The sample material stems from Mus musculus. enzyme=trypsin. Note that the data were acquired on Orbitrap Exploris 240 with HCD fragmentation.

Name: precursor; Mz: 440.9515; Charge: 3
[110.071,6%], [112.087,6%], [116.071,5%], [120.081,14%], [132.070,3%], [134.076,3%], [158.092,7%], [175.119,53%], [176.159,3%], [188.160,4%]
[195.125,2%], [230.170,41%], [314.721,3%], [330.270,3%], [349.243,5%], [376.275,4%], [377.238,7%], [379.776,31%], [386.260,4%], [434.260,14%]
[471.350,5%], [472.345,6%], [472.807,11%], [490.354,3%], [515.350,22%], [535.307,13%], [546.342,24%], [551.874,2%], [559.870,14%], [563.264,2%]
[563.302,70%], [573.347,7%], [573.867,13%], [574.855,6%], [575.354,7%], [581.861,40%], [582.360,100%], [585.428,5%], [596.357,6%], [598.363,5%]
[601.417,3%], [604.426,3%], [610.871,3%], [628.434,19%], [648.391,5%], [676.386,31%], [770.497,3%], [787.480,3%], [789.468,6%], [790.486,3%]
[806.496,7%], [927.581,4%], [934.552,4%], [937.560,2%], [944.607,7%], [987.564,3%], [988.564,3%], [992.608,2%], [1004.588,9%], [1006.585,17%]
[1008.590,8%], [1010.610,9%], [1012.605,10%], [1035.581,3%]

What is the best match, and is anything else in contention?
  (+229.16)-FGEILK(+229.16)R (99%)

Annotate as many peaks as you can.
- 112.087: immonium R-NH3
- 120.081: immonium F
- 158.092: y1-NH3
- 175.119: y1
- 230.170: whole tag
- 314.721: y3-NH3^2+
- 349.243: a1
- 377.238: b1
- 379.776: y4^2+
- 434.260: b2
- 471.350: int. LK(+229.16)
- 472.807: y6^2+
- 515.350: y2-NH3
- 535.307: a3
- 563.302: b3
- 573.867: b6^2+
- 628.434: y3-NH3
- 648.391: a4
- 676.386: b4
- 789.468: b5
- 927.581: y6-NH3
- 944.607: y6

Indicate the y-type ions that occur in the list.
y1, y4 and y6.